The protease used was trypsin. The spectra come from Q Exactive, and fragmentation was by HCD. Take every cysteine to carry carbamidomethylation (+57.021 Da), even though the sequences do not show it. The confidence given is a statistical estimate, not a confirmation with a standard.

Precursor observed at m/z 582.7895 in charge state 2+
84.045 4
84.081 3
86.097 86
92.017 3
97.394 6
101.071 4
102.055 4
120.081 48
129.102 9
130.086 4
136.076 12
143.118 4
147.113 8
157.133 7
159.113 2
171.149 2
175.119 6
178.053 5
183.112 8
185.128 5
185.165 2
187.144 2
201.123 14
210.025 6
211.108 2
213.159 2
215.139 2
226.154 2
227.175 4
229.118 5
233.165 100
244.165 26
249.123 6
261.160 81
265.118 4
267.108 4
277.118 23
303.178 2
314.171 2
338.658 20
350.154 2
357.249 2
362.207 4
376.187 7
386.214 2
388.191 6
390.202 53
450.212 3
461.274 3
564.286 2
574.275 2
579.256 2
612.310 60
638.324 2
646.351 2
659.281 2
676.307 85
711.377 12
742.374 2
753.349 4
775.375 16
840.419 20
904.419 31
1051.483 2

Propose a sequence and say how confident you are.
1. IFEVPEM(+15.99)QR - 0.99

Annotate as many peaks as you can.
233.165 [a2] | 86.097 [imm(L/I)] | 676.307 [y5] | 261.160 [b2] | 612.310 [y5-64] | 390.202 [b3] | 120.081 [imm(F)] | 904.419 [y7] | 277.118 [int. FE] | 338.658 [y5^2+] | 840.419 [y7-64] | 775.375 [y6] | 201.123 [int. EV-28] | 711.377 [y6-64] | 376.187 [int. FEV] | 249.123 [int. FE-28] | 388.191 [y6^2+] | 175.119 [y1] | 229.118 [int. EV] | 101.071 [imm(Q)] | 102.055 [imm(E)] | 84.045 [imm(E-18)] | 362.207 [a3] | 450.212 [y3] | 386.214 [y3-64] | 579.256 [y4] | 303.178 [y2] | 1051.483 [y8] | 211.108 [int. EV-18] | 659.281 [y5-17] | 574.275 [parent-17^2+]

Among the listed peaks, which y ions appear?
y1, y2, y3, y4, y5, y6, y7 and y8.